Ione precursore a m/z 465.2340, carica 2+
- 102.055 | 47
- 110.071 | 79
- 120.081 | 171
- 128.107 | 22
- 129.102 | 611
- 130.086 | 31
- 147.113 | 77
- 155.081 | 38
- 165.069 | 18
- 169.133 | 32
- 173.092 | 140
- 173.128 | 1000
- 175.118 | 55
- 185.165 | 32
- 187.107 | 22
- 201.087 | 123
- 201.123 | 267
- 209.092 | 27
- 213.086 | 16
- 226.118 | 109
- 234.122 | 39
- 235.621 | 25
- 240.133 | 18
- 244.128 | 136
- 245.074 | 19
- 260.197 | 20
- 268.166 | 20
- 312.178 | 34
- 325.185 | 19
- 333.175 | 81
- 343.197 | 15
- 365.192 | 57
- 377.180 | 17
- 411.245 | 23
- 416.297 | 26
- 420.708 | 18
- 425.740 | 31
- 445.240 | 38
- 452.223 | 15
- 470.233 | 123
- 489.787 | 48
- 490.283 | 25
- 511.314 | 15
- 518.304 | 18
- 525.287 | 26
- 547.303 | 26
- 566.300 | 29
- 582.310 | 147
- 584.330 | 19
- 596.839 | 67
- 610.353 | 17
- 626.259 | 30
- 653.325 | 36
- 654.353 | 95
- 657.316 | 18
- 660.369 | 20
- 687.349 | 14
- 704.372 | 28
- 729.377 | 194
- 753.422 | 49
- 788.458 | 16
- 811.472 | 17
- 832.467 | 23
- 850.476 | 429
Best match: AEFGNVHR - high
Molecular formula: C40H60N14O12; Error: +2.1 ppm; Intensity explained: 22%; Precursor neutral mass: 928.453 Da; Termini: one end was not made by the enzyme; Stretches of unproven order: A1-E2
Marked peaks: y6 at 729.377, imm. F at 120.081, y5 at 582.310, a2 at 173.092, b2 at 201.087, imm. H at 110.071, y6(2+) at 365.192, y1 at 175.118, imm. E at 102.055, y2 at 312.178, y4 at 525.287, y3 at 411.245, y7-H2O(2+) at 420.708

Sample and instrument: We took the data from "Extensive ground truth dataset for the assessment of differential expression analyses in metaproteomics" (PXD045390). A ground-truth metaproteomics dataset built to benchmark statistical methods for differential protein abundance. Six microbes were grown in biological quadruplicate under one or two conditions (temperature, light, medium, or closely related strains) and their peptides were mixed at defined ratios into three background matrices (mouse feces, sterile corn root, gnotobiotic mouse feces), giving 13 mixes of different complexity in quadruplicate; pure cultures were also measured. Proteolysis: trypsin. These are HCD spectra acquired on Orbitrap Exploris 480.